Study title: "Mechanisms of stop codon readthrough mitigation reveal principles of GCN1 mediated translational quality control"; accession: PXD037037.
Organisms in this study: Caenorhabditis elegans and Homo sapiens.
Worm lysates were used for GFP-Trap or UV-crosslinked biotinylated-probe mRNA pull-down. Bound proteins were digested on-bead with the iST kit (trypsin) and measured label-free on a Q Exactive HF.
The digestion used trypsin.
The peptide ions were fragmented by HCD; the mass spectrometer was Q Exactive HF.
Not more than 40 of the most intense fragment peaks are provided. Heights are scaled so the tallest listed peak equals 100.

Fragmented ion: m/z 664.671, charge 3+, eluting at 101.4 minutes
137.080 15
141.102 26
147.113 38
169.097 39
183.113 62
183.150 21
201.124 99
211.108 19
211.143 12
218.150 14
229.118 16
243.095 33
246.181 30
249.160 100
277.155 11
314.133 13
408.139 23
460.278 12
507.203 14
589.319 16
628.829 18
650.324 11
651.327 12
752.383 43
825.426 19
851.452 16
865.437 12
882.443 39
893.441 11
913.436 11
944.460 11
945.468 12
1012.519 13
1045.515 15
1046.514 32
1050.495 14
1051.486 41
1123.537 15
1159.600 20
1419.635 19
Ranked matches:
#1 EVNSERPVTEVYEDVVK - 99%
Modifications: none | Elemental formula: C86H138N22O32 | Theoretical neutral mass: 1990.9848 Da | Protein: UMP-CMP kinase 1 (C29F7.3, O17622) | Protein's organism: Caenorhabditis elegans | Neutral mass: 1990.991 Da | Order not fixed by the main ion series: E1-V2, S4-E10, D14-V15
What each peak is: 147.11: y(1), 246.18: y(2), 460.28: y(4), 589.32: y(5), 752.38: y(6), 851.45: y(7), 825.43: y(14)++, 882.44: y(15)++, 229.12: b(2), 211.11: b(2)-H2O, 893.44: b(8)-H2O, 1123.54: b(10)-H2O, 201.12: a(2), 408.14: internal-YED